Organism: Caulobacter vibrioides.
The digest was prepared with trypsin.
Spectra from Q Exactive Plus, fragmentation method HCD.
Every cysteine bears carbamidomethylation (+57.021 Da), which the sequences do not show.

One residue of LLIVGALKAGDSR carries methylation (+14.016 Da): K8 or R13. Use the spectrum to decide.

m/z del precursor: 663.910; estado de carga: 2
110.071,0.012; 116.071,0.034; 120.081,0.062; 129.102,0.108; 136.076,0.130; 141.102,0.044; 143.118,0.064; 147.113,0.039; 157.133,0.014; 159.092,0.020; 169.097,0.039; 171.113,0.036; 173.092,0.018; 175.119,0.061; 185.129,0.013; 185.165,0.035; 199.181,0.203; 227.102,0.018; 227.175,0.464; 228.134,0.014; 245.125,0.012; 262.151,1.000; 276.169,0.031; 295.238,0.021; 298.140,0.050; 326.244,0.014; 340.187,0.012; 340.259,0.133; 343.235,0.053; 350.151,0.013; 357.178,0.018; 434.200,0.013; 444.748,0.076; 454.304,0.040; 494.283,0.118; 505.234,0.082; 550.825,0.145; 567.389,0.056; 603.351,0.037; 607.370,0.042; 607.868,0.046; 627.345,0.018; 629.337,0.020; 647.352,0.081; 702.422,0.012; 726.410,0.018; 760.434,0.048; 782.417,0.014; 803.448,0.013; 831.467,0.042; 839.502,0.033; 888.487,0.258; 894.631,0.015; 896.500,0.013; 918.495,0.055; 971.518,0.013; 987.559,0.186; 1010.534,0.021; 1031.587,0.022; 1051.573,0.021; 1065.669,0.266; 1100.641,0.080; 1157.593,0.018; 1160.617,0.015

It is on K8, making the peptide LLIVGALK[+14.0157]AGDSR. A modification at K8 accounts for y2 at 262.151, y5 at 505.234 and b11 at 1065.669, whereas one at R13 does not.

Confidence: probable
Annotation: y1 175.119; y2 262.151; y4 434.200; y5 505.234; y6 647.352; y7 760.434; y8 831.467; y9 888.487; y9++ 444.748; y10 987.559; y10++ 494.283; y11 1100.641; y11++ 550.825; y12++ 607.370; b2 227.175; b3 340.259; b6 567.389; b11 1065.669; y2-NH3 245.125; y6-H2O 629.337; a2 199.181; int AL-CO 157.133; int AL 185.129; int VGA 228.134; int LIV 326.244; y12++ isotope 607.868